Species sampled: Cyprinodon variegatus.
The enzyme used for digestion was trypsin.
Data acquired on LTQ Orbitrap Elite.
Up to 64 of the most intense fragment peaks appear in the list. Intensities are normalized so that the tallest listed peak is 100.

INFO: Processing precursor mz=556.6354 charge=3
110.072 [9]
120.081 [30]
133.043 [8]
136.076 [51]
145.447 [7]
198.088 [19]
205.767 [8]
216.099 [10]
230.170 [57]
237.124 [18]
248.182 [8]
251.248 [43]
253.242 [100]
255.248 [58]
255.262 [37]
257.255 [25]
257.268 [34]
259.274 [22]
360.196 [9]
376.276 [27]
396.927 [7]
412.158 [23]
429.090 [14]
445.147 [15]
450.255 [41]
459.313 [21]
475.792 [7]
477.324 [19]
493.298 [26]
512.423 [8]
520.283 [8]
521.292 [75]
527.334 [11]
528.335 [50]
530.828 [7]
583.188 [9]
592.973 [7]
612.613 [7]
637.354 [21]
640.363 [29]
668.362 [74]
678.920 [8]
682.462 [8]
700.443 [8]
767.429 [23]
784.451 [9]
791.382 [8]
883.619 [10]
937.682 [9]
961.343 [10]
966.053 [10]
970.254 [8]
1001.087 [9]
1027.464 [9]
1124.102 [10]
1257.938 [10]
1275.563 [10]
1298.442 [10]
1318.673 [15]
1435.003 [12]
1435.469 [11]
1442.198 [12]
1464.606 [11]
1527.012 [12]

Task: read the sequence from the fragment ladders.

For the precursor at m/z 556.6354 in charge state 3+, the neutral mass is 1666.884 Da.

Here is the y series, read from the C-terminus and starting from water plus a proton (19.018):
y1 376.276: +357.258 = K(+229.16)
y2 477.324: +101.048 = T
y3 637.354: +160.030 = C(+57.02)
Remainder from the last y ion to MH+: 1030.54 = a gap (residues unknown)

The b-ion series, read from the N-terminus, with a start of 1.007 (one proton):
b2 450.255: +449.248 = perhaps G + Y, after taking off the terminal +229.16 (order unknown)
b3 521.292: +71.037 = A
b4 668.362: +147.070 = F
b5 767.429: +99.067 = V

Across the two ladders, b 767.429 to the complement of y 637.354: 264.12 = perhaps T + Y (order unknown)

Combined: {449.248}AFV{264.12}C(cam)TK(tmt). These steps give only the mass of each gap.

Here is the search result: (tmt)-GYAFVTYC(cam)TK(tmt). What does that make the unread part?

449.248: (tmt)-GY, 449.248 by calculation
264.12: TY, 264.111 by calculation
Total: 1666.879 Da calculated, 1666.884 Da from the precursor.

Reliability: very high
Fragment assignments:
376.28  y1
477.32  y2
637.35  y3
450.26  b2
521.29  b3
668.36  b4
767.43  b5
459.31  y2-H2O
493.30  a3
640.36  a4
120.08  F immonium
133.04  C(cam) immonium
136.08  Y immonium
230.17  tag ion